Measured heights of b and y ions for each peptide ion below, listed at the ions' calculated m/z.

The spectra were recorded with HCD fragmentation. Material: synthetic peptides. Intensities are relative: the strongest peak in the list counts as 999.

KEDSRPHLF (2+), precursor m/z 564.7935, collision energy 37
166.086, 333 y1
258.145, 156 b2
425.712, 288 b7²⁺
482.254, 214 b8²⁺
513.282, 210 y4
616.305, 200 b5
756.415, 793 y6
850.417, 395 b7
871.442, 735 y7
1000.485, 999 y8

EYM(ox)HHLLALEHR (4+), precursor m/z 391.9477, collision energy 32
156.593, 221 y2²⁺
175.119, 612 y1
277.656, 127 y4²⁺
293.113, 26 b2
312.178, 999 y2
313.174, 238 y5²⁺
330.194, 42 y8³⁺
369.716, 63 y6²⁺
375.881, 58 y9³⁺
414.179, 19 b6²⁺
441.220, 597 y3
494.788, 85 y8²⁺
554.305, 409 y4
625.342, 590 y5
738.426, 189 y6
851.510, 44 y7
988.569, 17 y8

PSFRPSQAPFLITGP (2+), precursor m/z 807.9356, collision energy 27
116.071, 252 y1
173.092, 262 y2
185.092, 14 b2
274.140, 369 y3
332.160, 4 b3
387.224, 81 y4
436.225, 23 b8²⁺
484.751, 63 b9²⁺
488.262, 63 b4
500.308, 17 y5
558.285, 390 b10²⁺
614.827, 999 b11²⁺
671.369, 394 b12²⁺
672.346, 13 b6
721.893, 380 b13²⁺
744.429, 57 y7
750.404, 180 b14²⁺
800.405, 76 b7
815.466, 16 y8
871.442, 269 b8
968.495, 6 b9
1115.563, 139 b10
1127.609, 14 y11
1228.647, 289 b11
1341.731, 433 b12
1442.779, 72 b13
1499.801, 39 b14

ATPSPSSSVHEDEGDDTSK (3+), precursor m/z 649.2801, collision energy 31
147.113, 44 y1
173.092, 26 b2
234.145, 43 y2
335.193, 96 y3
450.219, 62 y4
566.723, 73 y10²⁺
622.268, 64 y6
703.289, 39 y13²⁺
746.805, 124 y14²⁺
751.310, 53 y7
795.332, 999 y15²⁺
866.337, 81 y8
995.380, 85 y9
1132.439, 64 y10
1231.507, 16 y11
1589.656, 16 y15

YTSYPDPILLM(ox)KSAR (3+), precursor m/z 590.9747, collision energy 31
175.119, 35 y1
246.156, 10 y2
265.118, 201 b2
333.188, 48 y3
352.150, 34 b3
417.747, 47 y7²⁺
461.283, 36 y4
474.289, 9 y8²⁺
522.815, 823 y9²⁺
580.329, 99 y10²⁺
608.318, 84 y5
628.855, 999 y11²⁺
710.387, 138 y12²⁺
721.403, 115 y6
753.903, 141 y13²⁺
804.427, 83 y14²⁺
834.487, 129 y7
947.571, 24 y8
1044.623, 161 y9
1159.650, 41 y10
1256.703, 84 y11

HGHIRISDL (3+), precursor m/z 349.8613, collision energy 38
132.102, 276 y1
166.577, 91 b3²⁺
195.088, 999 b2
247.129, 20 y2
301.169, 478 b5²⁺
332.147, 189 b3
357.712, 37 b6²⁺
401.228, 49 b7²⁺
445.231, 64 b4
447.245, 218 y4
458.741, 25 b8²⁺
601.332, 27 b5
603.346, 31 y5

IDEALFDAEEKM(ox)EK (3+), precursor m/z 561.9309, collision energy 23
147.113, 8 y1
229.118, 366 b2
276.155, 5 y2
340.668, 7 y5²⁺
358.161, 79 b3
405.189, 3 y6²⁺
423.191, 10 y3
429.198, 74 b4
440.708, 44 y7²⁺
498.221, 36 y8²⁺
542.282, 19 b5
551.286, 14 y4
571.755, 223 y9²⁺
628.297, 259 y10²⁺
663.816, 296 y11²⁺
680.328, 11 y5
689.350, 2 b6
728.337, 847 y12²⁺
785.851, 999 y13²⁺
804.377, 5 b7
809.371, 9 y6
880.408, 13 y7
995.435, 17 y8
1142.503, 15 y9
1255.588, 3 y10

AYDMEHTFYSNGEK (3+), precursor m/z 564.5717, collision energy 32
147.113, 168 y1
235.108, 195 b2
276.155, 35 y2
333.177, 121 y3
350.135, 87 b3
447.220, 81 y4
534.252, 214 y5
541.749, 394 y9²⁺
606.270, 81 y10²⁺
671.790, 232 y11²⁺
697.315, 256 y6
729.304, 999 y12²⁺
747.277, 8 b6
810.835, 255 y13²⁺
844.384, 328 y7
848.324, 11 b7
945.431, 442 y8
1082.490, 156 y9
1211.533, 53 y10
1342.573, 8 y11

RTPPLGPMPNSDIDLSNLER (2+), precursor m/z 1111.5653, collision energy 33
175.119, 415 y1
258.156, 215 b2
565.346, 102 b5
618.321, 40 y5
731.405, 999 y6
746.367, 31 b14²⁺
850.460, 113 b8
959.516, 502 y8
982.991, 208 y18²⁺
1263.615, 318 b12
1372.670, 38 y12
1491.726, 338 b14

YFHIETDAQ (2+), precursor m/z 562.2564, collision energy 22
147.076, 759 y1
218.114, 211 y2
311.139, 9 b2
333.140, 31 y3
396.190, 7 b6²⁺
434.188, 49 y4
448.198, 68 b3
453.703, 65 b7²⁺
480.725, 13 y8²⁺
489.222, 197 b8²⁺
561.282, 81 b4
563.231, 15 y5
676.315, 12 y6
690.325, 128 b5
791.372, 95 b6
813.374, 17 y7
906.399, 394 b7
960.442, 28 y8
977.436, 999 b8

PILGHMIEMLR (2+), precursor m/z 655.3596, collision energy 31
175.119, 187 y1
211.144, 763 b2
288.203, 46 y2
324.228, 176 b3
381.250, 71 b4
419.243, 103 y3
446.241, 21 b8²⁺
465.238, 364 y7²⁺
493.749, 288 y8²⁺
518.309, 165 b5
548.286, 144 y4
550.291, 999 y9²⁺
606.833, 292 y10²⁺
649.349, 100 b6
661.370, 330 y5
762.433, 41 b7
792.411, 525 y6
891.476, 55 b8
929.470, 331 y7
986.491, 766 y8
1022.516, 33 b9
1099.575, 757 y9
1135.600, 25 b10
1212.659, 77 y10

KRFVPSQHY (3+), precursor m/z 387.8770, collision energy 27
182.081, 162 y1
216.640, 65 b3²⁺
266.174, 211 b4²⁺
285.203, 41 b2
314.700, 80 b5²⁺
316.145, 764 y5²⁺
319.140, 460 y2
358.216, 32 b6²⁺
432.272, 105 b3
447.199, 65 y3
490.775, 121 b8²⁺
517.264, 16 y8²⁺
531.340, 350 b4
534.231, 452 y4
631.283, 999 y5
715.425, 18 b6
843.484, 86 b7

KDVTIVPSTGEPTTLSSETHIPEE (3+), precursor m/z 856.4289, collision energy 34
148.060, 224 y1
244.129, 183 b2
277.103, 57 y2
343.198, 251 b3
374.156, 999 y3
487.240, 113 y4
557.329, 316 b5
571.272, 59 y10²⁺
624.299, 29 y5
656.398, 657 b6
720.846, 29 y13²⁺
725.346, 81 y6
941.421, 43 y8
956.445, 38 y18²⁺
972.494, 35 b19²⁺
998.552, 51 b10
1127.594, 210 b11
1242.585, 29 y11

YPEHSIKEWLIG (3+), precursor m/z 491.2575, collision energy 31
189.123, 999 y2
527.225, 224 b4
585.783, 733 b9²⁺
614.257, 250 b5
642.325, 698 b10²⁺
727.341, 430 b6
855.436, 308 b7
984.479, 292 b8